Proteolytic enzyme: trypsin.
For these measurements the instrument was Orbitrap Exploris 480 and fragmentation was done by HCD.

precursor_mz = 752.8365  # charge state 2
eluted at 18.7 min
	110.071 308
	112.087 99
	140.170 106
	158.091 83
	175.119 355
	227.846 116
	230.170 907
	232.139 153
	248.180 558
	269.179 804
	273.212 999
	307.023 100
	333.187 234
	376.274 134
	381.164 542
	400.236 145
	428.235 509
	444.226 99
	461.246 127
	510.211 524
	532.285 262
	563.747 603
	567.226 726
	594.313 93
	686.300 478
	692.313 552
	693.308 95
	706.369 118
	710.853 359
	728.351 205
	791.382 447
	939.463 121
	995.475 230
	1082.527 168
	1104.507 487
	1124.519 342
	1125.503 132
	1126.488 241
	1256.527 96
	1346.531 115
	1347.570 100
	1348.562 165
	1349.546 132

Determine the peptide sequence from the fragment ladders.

The neutral mass calculated from the precursor m/z 752.8365 and charge 2+ is 1503.658 Da.

Reading from the C-terminal end, the y series starts at water plus a proton (19.018):
y1 175.119: +156.101 = R
y2 232.139: +57.020 = G
y3 333.187: +101.048 = T
y4 461.246: +128.059 = Q
y5 532.285: +71.039 = A
y6 692.313: +160.028 = C(+57.02)
y7 791.382: +99.069 = V
y9 995.475: +204.093 = a mass that would fit F + G
y10 1124.519: +129.044 = E
Interval from the last y ion to the full peptide (MH+): 380.15 = C(+47.98) with the terminal +229.16

b ladder as read from the N-terminus, with a proton (1.007) as the base:
b1 381.164: +380.157 = C(+47.98) with the terminal +229.16
b2 510.211: +129.047 = E
b3 567.226: +57.015 = G

The complement of y 791.382 lies 147.07 from b 567.226: F

With a calculated mass of 1503.665 Da, [TMT6plex]-C[Trioxidation]EGFVC[Carbamidomethyl]AQTGR is the matched peptide.

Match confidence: probable
Fragment assignments: 112.087 is imm(R-NH3), 158.091 is y1-NH3, 175.119 is y1, 230.170 is intact tag, 232.139 is y2, 333.187 is y3, 381.164 is b1, 444.226 is y4-NH3, 461.246 is y4, 510.211 is b2, 532.285 is y5, 567.226 is b3, 692.313 is y6, 791.382 is y7, 995.475 is y9, 1124.519 is y10, 1256.527 is b9-NH3